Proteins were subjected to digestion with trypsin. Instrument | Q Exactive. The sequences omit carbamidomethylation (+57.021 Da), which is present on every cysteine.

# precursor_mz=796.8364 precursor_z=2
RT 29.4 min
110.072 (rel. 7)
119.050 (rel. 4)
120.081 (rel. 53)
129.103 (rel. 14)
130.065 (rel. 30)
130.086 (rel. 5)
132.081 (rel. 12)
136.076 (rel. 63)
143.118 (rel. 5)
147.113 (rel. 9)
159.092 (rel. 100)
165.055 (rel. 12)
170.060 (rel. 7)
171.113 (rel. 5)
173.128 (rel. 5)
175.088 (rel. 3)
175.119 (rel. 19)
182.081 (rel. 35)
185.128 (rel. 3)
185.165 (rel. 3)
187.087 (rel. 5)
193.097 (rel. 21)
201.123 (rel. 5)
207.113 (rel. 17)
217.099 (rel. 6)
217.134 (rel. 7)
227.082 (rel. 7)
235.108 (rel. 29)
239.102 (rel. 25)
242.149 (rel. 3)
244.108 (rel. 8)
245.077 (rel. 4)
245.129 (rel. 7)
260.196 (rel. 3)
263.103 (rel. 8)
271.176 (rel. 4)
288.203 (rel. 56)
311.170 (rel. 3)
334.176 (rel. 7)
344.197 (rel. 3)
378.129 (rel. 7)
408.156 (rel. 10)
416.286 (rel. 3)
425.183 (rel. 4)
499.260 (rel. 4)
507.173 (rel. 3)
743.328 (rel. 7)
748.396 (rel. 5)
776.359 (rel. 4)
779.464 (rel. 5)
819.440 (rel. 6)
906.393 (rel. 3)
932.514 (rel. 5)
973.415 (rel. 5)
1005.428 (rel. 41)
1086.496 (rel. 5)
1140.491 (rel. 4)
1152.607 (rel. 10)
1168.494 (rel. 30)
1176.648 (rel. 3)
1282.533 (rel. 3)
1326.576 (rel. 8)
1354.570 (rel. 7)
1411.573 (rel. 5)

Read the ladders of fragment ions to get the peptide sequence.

The precursor ion (m/z 796.8364, charge 2+) has a neutral mass of 1591.658 Da.

Reading from the C-terminal end, the y series starts at water plus a proton (19.018):
y1 182.081: +163.063 = Y
y2 239.102: +57.021 = G
y3 425.183: +186.081 = W
y? 973.415: +548.232 = an open gap
y? 1086.496: +113.081 = L/I
MH+ - last y ion: 506.17 = an open gap

The b ions, taken from the N-terminus, build up from a proton (1.007):
b2 263.103: +262.096 = possibly D + F, or M + M
b3 378.129: +115.026 = D
b4 507.173: +129.044 = E
b6 776.359: +269.186 = possibly L/I + R
b8 1005.428: +229.069 = possibly D + N
b9 1168.494: +163.066 = Y
b10 1354.570: +186.076 = W
MH+ minus water minus the last b ion: 220.08 = possibly G + Y

The complement of y 973.415 lies 156.10 from b 776.359: R

Sequence with mass gaps: [gap 262.096]DELR[gap 229.069]YWGY. L is written for L/I.

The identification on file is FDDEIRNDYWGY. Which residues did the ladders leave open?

262.096 Da is FD, whose residues add up to 262.095.
229.069 Da is ND, whose residues add up to 229.070.
Calculated mass 1591.658 Da; observed 1591.658 Da.

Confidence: 99%
Assignments: y(1) = 182.081, y(2) = 239.102, y(3) = 425.183, y(7) = 973.415, y(8) = 1086.496, b(2) = 263.103, b(3) = 378.129, b(4) = 507.173, b(6) = 776.359, b(8) = 1005.428, b(9) = 1168.494, b(10) = 1354.570, a(2) = 235.108, a(9) = 1140.491, a(10) = 1326.576, internal WG = 244.108, internal DE = 245.077, internal IRND = 499.260, imm F = 120.081, imm Y = 136.076, imm W = 159.092